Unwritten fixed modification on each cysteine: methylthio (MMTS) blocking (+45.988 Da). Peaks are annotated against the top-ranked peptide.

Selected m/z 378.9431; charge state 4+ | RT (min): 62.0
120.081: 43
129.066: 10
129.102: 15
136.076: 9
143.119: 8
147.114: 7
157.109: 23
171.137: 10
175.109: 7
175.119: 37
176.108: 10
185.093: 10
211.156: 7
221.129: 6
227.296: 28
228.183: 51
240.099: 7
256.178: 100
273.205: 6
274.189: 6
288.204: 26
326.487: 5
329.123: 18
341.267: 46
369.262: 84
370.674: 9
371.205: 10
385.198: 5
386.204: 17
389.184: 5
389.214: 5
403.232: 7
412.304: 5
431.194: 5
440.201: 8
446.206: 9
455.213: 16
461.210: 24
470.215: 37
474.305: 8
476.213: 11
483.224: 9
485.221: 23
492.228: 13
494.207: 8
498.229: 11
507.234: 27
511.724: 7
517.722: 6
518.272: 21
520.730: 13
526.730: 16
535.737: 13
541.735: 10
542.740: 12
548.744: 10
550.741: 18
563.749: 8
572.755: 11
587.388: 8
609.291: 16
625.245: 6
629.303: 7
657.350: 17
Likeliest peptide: unassigned

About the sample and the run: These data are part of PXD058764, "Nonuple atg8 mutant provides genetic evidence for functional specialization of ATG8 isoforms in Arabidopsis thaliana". organism=Arabidopsis thaliana. Recorded for this sample: strain: Col-0; material: seedlings, 7-day-old; extract: streptavidin pull-down of biotinylated proteins, on-bead trypsin digest. Digestion was done with trypsin. Spectra were recorded on Orbitrap Exploris 480 using HCD fragmentation.